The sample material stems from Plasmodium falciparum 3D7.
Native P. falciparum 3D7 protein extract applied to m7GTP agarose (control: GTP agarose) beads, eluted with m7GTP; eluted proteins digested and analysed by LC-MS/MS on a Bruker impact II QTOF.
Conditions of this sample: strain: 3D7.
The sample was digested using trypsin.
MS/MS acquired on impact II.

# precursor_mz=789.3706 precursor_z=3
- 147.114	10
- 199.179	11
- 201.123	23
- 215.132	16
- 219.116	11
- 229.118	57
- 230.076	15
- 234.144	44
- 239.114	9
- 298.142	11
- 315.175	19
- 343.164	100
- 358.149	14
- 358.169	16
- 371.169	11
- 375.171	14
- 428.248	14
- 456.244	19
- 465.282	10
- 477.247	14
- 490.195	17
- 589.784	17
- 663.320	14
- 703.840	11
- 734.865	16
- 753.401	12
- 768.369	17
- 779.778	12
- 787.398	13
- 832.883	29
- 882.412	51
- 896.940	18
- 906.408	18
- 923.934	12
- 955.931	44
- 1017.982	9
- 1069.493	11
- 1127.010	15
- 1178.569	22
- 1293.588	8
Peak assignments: 147.114 -> y1; 234.144 -> y2; 477.247 -> y4; 663.320 -> y5; 906.408 -> y7; 1178.569 -> y10; 589.784 -> y10 2+; 1293.588 -> y11; 703.840 -> y12 2+; 768.369 -> y13 2+; 832.883 -> y14 2+; 882.412 -> y15 2+; 955.931 -> y16 2+; 1069.493 -> y18 2+; 1127.010 -> y19 2+; 229.118 -> b2; 343.164 -> b3; 456.244 -> b4; 923.934 -> y16-CH4SO 2+; 201.123 -> a2; 428.248 -> a4; 230.076 -> internal DN; 375.171 -> internal NLM(ox); 490.195 -> internal DNLM(ox)
Assignment: IDNLM(ox)VEELDGSKNEWGWSK
Confidence in the match: secure, 99%
Competing matches: -
Chemical formula: C103H156N26O36S
Share of listed intensity explained: 74%
Protein: Enolase (ENO, Q8IJN7)
Location: 90-109
Organism: Plasmodium falciparum
Neutral mass: 2365.090 Da
Residues the ladder does not order: G11-K13, N14-E15, G17-W18